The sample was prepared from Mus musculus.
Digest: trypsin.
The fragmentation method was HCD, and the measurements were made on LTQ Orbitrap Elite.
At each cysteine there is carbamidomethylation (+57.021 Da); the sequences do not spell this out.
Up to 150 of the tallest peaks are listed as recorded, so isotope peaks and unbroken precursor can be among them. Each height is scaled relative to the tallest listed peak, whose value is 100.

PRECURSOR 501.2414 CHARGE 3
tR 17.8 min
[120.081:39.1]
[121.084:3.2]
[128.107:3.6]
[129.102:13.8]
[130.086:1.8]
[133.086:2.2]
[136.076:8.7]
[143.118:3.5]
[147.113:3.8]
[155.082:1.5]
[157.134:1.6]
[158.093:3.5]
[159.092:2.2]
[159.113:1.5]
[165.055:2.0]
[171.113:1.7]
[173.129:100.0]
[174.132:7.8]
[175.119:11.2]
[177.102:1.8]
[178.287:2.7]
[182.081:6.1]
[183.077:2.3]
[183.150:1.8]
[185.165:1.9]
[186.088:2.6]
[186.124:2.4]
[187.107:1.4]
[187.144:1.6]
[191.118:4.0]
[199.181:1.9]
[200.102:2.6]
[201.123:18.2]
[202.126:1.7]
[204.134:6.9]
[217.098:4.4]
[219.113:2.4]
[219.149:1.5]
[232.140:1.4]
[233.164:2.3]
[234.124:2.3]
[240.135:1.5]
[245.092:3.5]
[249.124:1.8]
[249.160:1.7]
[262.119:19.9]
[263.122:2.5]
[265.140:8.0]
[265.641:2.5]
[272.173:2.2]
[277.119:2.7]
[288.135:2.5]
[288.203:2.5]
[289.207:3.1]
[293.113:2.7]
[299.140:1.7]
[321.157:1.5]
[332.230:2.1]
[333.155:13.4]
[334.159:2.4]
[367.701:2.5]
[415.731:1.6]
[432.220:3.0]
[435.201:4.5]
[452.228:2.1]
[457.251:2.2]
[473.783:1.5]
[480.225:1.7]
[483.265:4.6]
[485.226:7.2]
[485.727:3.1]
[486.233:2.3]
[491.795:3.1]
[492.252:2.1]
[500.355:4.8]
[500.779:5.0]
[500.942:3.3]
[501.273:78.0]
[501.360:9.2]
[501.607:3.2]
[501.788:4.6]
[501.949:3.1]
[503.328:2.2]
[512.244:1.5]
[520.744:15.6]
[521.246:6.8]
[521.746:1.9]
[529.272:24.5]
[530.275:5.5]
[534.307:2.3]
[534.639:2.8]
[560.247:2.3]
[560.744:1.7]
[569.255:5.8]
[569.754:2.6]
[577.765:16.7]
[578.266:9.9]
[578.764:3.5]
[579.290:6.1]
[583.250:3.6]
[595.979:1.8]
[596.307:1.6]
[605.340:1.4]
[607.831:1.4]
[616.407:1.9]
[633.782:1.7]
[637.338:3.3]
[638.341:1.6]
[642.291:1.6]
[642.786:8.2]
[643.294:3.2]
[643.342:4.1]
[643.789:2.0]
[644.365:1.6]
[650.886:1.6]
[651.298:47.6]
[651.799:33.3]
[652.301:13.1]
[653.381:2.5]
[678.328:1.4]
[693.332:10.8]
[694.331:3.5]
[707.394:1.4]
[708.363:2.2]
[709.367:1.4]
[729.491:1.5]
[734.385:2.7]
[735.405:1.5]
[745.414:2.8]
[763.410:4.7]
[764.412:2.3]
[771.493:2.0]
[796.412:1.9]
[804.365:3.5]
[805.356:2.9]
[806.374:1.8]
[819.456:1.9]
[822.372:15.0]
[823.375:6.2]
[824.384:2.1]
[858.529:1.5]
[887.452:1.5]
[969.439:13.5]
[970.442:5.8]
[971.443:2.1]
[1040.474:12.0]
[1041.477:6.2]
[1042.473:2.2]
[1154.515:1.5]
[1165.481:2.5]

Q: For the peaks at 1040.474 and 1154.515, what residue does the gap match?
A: Observed difference: 114.041. Matching residue: asparagine (N). Residue mass: 114.043.

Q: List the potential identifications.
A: {"SIFNAFENSCKGK": 0.99}

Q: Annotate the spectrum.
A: 147.11 [y1], 204.13 [y2], 332.23 [y3], 492.25 [y4], 579.29 [y5], 693.33 [y6], 822.37 [y7], 969.44 [y8], 485.23 [y8^2+], 1040.47 [y9], 520.74 [y9^2+], 1154.52 [y10], 577.77 [y10^2+], 651.30 [y11^2+], 201.12 [b2], 129.10 [y1-18], 130.09 [y1-17], 186.12 [y2-18], 187.11 [y2-17], 804.37 [y7-18], 805.36 [y7-17], 569.26 [y10-17^2+], 642.29 [y11-18^2+], 642.79 [y11-17^2+], 173.13 [a2], 158.09 [int. NA-28], 186.09 [int. NA], 191.12 [int. AF-28], 219.11 [int. AF], 234.12 [int. FN-28], 249.12 [int. FE-28], 262.12 [int. FN], 277.12 [int. FE], 333.16 [int. FNA], 480.23 [int. FNAF], 120.08 [immonium F], 121.08 [immonium F isotope], 174.13 [a2 isotope], 202.13 [b2 isotope], 263.12 [int. FN isotope], 334.16 [int. FNA isotope], 485.73 [y8^2+ isotope], 486.23 [y8^2+ 2nd isotope], 521.25 [y9^2+ isotope], 521.75 [y9^2+ 2nd isotope], 569.75 [y10-17^2+ isotope], 578.27 [y10^2+ isotope], 578.76 [y10^2+ 2nd isotope], 643.29 [y11-17^2+ isotope], 643.79 [y11-17^2+ 2nd isotope], 651.80 [y11^2+ isotope], 652.30 [y11^2+ 2nd isotope], 694.33 [y6 isotope], 823.38 [y7 isotope], 824.38 [y7 2nd isotope], 970.44 [y8 isotope], 971.44 [y8 2nd isotope], 1041.48 [y9 isotope], 1042.47 [y9 2nd isotope]

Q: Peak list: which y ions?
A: y1, y2, y3, y4, y5, y6, y7, y8, y9, y10 and y11.